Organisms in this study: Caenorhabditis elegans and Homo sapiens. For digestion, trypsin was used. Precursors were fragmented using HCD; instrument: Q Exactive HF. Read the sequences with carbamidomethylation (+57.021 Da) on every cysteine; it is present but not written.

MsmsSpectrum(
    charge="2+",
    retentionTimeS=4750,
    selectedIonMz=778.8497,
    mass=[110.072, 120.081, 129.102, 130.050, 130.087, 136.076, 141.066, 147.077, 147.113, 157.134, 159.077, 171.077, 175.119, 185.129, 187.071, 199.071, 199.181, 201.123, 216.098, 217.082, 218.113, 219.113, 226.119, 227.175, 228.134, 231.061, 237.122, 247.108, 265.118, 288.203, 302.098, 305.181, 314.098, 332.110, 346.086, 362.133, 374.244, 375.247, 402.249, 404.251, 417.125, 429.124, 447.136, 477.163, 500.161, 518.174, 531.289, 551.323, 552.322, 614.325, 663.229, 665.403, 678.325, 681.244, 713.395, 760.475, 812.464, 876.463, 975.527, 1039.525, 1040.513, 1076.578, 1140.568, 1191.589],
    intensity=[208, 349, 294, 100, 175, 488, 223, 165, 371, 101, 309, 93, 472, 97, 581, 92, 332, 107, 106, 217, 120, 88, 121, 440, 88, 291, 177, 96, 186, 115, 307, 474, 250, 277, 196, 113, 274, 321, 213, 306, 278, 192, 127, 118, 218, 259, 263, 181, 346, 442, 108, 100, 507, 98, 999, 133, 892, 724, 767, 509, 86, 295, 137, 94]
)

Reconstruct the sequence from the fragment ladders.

In neutral form, the 2+ precursor at m/z 778.8497 has a mass of 1555.685 Da.

Stepping through the y ions from the C-terminus, beginning from water plus a proton (19.018):
y1 175.119: +156.101 = R
y2 288.203: +113.084 = L/I
y3 402.249: +114.046 = N
y4 531.289: +129.040 = E
y5 678.325: +147.036 = M(+15.99)
y7 876.463: +198.138 = perhaps V + V
y8 1039.525: +163.062 = Y
y9 1140.568: +101.043 = T
Final y -> MH+: 416.12 = a stretch that the mass alone does not identify

b series | from N-terminus | start H+ (1.007):
b(n) 187.071: +186.064 = perhaps W, or A + D, or E + G (order unknown)
b(n) 302.098: +115.027 = D
b(n) 417.125: +115.027 = D
b(n) 518.174: +101.049 = T

The steps fix [gap 186.064]DDTY[gap 198.138]M[Oxidation]ENLR, where a mass stands for residues that they leave open. L stands for leucine or isoleucine, which have the same mass.

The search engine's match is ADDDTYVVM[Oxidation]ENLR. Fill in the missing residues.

The gap of 186.064 is AD, calculated 186.064.
The gap of 198.138 is VV, calculated 198.137.
Its calculated mass is 1555.682 Da, and the precursor gives 1555.685.

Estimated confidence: 99%
Peak assignments: 136.076 is immonium Y, 159.077 is a(2), 175.119 is y(1), 187.071 is b(2), 288.203 is y(2), 302.098 is b(3), 314.098 is int. DDT-18, 332.110 is int. DDT, 346.086 is int. DDD, 402.249 is y(3), 417.125 is b(4), 447.136 is int. DDDT, 500.161 is b(5)-18, 518.174 is b(5), 531.289 is y(4), 614.325 is y(5)-64, 663.229 is b(6)-18, 678.325 is y(5), 713.395 is y(6)-64, 812.464 is y(7)-64, 876.463 is y(7), 975.527 is y(8)-64, 1039.525 is y(8), 1076.578 is y(9)-64, 1140.568 is y(9)